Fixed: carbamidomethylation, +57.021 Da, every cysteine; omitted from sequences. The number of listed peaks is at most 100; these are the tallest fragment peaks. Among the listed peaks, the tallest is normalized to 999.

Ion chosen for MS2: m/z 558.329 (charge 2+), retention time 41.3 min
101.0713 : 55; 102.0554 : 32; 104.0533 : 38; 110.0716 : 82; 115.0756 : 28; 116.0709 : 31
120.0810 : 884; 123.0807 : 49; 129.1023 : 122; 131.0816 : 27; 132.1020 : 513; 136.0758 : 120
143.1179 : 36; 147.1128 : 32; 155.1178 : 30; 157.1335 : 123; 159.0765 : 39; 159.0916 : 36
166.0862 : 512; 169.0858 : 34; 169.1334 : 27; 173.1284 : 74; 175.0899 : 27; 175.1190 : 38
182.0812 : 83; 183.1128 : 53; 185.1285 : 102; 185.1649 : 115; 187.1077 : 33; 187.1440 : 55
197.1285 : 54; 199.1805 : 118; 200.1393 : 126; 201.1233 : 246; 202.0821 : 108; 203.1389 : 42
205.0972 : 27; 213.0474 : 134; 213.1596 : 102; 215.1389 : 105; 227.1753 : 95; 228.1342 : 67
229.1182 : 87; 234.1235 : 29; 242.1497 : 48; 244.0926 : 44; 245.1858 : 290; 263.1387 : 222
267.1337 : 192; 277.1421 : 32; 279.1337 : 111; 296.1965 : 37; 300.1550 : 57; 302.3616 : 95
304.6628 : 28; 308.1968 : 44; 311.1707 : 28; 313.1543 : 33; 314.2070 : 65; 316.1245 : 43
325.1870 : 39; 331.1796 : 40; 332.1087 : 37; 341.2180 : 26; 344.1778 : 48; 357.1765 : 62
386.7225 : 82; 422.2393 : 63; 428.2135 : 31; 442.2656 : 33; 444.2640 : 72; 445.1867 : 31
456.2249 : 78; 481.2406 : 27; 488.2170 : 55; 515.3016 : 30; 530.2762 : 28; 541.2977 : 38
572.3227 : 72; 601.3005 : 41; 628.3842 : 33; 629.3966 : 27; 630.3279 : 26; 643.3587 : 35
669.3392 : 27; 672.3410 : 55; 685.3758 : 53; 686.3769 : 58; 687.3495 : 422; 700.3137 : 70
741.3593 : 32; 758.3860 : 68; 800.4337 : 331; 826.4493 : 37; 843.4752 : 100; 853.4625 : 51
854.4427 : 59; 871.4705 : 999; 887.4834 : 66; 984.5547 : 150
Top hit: KAMLQDIAIL
Estimated confidence: 99%
Modified residues: none
Chemical formula: C50H90N12O14S
Intensity explained: 38%
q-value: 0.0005
Measured neutral mass: 1114.643 Da
Order not shown by the fragments: K1-A2
Peak annotations: 132.10 -> y1, 245.19 -> y2, 200.14 -> b2, 331.18 -> b3, 444.26 -> b4, 572.32 -> b5, 687.35 -> b6, 344.18 -> b6++, 800.43 -> b7, 871.47 -> b8, 984.55 -> b9, 227.18 -> y2-H2O, 183.11 -> b2-NH3, 669.34 -> b6-H2O, 853.46 -> b8-H2O, 854.44 -> b8-NH3, 843.48 -> a8, 300.16 -> int(DIA), 357.18 -> int(LQD), 428.21 -> int(QDIA), 488.22 -> int(MLQD), 101.07 -> imm. Q, 104.05 -> imm. M

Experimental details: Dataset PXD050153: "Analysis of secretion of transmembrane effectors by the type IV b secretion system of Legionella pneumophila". Species: Legionella pneumophila. The protease here was trypsin. Instrument = Q Exactive; fragmentation = HCD.